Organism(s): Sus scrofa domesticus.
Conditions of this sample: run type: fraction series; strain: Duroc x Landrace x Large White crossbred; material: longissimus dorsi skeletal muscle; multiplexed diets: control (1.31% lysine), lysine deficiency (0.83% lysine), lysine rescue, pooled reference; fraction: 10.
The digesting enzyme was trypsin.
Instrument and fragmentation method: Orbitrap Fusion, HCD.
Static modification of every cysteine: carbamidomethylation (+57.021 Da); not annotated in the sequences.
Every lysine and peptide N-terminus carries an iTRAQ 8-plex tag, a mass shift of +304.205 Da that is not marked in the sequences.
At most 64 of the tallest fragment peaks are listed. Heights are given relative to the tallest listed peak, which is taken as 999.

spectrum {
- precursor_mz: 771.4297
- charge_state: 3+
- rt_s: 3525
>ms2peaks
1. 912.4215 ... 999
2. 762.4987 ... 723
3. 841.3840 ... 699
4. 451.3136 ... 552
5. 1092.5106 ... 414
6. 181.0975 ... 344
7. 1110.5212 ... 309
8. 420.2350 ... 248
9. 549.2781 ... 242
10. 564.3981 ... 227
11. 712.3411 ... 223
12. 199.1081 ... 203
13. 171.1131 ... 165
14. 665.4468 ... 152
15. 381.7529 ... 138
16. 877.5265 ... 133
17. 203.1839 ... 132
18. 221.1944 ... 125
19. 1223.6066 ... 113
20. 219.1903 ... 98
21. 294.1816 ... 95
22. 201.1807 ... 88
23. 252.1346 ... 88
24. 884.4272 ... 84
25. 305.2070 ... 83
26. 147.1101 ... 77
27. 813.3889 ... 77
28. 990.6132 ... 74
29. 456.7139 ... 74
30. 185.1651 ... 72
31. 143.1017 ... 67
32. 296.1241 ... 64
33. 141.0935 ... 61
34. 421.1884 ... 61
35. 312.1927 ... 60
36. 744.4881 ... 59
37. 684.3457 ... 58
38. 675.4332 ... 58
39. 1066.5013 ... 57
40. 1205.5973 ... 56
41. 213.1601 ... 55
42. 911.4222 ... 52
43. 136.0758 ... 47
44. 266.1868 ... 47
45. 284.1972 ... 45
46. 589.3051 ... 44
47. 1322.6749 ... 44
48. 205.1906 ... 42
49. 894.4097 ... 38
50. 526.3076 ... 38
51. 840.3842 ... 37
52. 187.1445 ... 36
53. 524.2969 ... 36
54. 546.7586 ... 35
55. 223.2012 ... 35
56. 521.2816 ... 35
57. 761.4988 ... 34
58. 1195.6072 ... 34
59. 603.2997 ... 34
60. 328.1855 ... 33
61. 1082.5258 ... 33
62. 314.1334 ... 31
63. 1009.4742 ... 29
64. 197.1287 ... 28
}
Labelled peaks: 451.3136 (y1 +K), 564.3981 (y2 +I), 665.4468 (y3 +T), 762.4987 (y4 +P), 381.7529 (y4²⁺), 877.5265 (y5 +D), 990.6132 (y6 +L), 420.2350 (b1 +D), 549.2781 (b2 +E), 712.3411 (b3 +Y), 841.3840 (b4 +E), 912.4215 (b5 +A), 1009.4742 (b6 +P), 1110.5212 (b7 +T), 1223.6066 (b8 +I), 1322.6749 (b9 +V), 744.4881 (y4-H2O), 894.4097 (b5-H2O), 1092.5106 (b7-H2O), 1205.5973 (b8-H2O), 521.2816 (a2), 684.3457 (a3), 813.3889 (a4), 884.4272 (a5), 1082.5258 (a7), 1195.6072 (a8), 171.1131 (internal PT-CO), 181.0975 (internal PT-H2O), 185.1651 (internal IV-CO), 199.1081 (internal PT), 213.1601 (internal IV), 294.1816 (internal PTI-H2O), 296.1241 (internal DPT-H2O), 312.1927 (internal PTI), 314.1334 (internal DPT), 328.1855 (internal VLD), 136.0758 (imm(Y))
Sequence: DEYEAPTIVLDPTIK
Conf.: 99%
Alternatives: none
Chemical formula: C91[13C]14H170N22[15N]2O33
Calculated monoisotopic mass: 2311.2773 Da
Precursor mass error: -4.3 ppm
Neutral mass: 2311.267 Da